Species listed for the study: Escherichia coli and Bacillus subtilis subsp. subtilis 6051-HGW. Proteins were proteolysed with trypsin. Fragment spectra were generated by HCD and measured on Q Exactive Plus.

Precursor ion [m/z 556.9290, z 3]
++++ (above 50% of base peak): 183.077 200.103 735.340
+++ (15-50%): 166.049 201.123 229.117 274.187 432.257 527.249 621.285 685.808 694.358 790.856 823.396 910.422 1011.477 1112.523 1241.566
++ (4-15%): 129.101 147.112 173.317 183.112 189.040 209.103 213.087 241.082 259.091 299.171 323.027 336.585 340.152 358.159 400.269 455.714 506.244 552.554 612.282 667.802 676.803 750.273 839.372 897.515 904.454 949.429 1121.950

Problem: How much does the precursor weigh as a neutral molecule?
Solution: That works out to 1667.765 Da: (m/z − 1.00728) × 3.

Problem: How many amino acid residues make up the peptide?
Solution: 14 residues long.

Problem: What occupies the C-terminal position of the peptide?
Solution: Lysine, K.

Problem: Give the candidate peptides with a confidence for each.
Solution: AQVEETTSEFDREK (99%)

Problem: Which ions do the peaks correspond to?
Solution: 129.101 = y(1)-H2O, 147.112 = y(1), 183.077 = b(2)-NH3, 200.103 = b(2), 201.123 = int. VE-CO, 229.117 = int. VE, 241.082 = int. EE-H2O, 259.091 = int. EE, 299.171 = b(3), 340.152 = int. VEE-H2O, 358.159 = int. VEE, 432.257 = y(3), 455.714 = y(7)^2, 506.244 = y(8)^2, 612.282 = y(10)-H2O^2, 621.285 = y(10)^2, 676.803 = y(11)-H2O^2, 685.808 = y(11)^2, 694.358 = y(5), 735.340 = y(12)^2, 790.856 = y(13)-NH3^2, 823.396 = y(6), 910.422 = y(7), 1011.477 = y(8), 1112.523 = y(9), 1241.566 = y(10)

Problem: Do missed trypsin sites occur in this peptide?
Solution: The peptide has 1, after R12.

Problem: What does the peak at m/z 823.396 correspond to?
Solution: The peak at m/z 823.396 belongs to y(6), i.e. the last 6 residues (EFDREK), charge 1+.